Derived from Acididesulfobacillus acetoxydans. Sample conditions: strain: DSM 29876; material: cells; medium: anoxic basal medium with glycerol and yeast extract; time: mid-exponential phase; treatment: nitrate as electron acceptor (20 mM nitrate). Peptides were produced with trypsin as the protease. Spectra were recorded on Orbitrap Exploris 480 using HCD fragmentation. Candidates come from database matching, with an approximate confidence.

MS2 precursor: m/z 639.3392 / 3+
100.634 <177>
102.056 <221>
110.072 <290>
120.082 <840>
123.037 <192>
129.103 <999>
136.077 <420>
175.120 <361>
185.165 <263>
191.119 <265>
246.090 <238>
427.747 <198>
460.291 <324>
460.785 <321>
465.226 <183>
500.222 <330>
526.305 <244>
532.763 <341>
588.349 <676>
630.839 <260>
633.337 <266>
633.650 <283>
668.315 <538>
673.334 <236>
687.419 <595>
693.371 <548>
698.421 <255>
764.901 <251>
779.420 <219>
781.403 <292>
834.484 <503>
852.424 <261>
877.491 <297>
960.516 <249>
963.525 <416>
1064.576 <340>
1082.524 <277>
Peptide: DNRNPALATEFVQTALR
Assignment confidence: very strong, 99%
Other candidates: nothing close
Molecular formula: C82H134N26O27
Theoretical neutral mass: 1914.9912 Da
Error: +2.4 ppm
Matched intensity: 51%
Cleavages seen: 10 of 16
Precursor neutral mass: 1914.996 Da
Order taken from the database: D1-N4, P5-A6, T14-L16
Marked peaks:
175.120 → y1
460.291 → y4
588.349 → y5
687.419 → y6
834.484 → y7
963.525 → y8
1064.576 → y9
500.222 → b4
668.315 → b6
781.403 → b7
852.424 → b8
1082.524 → b10
532.763 → b10-H2O^2
633.337 → p-H2O^3
102.056 → imm E
120.082 → imm F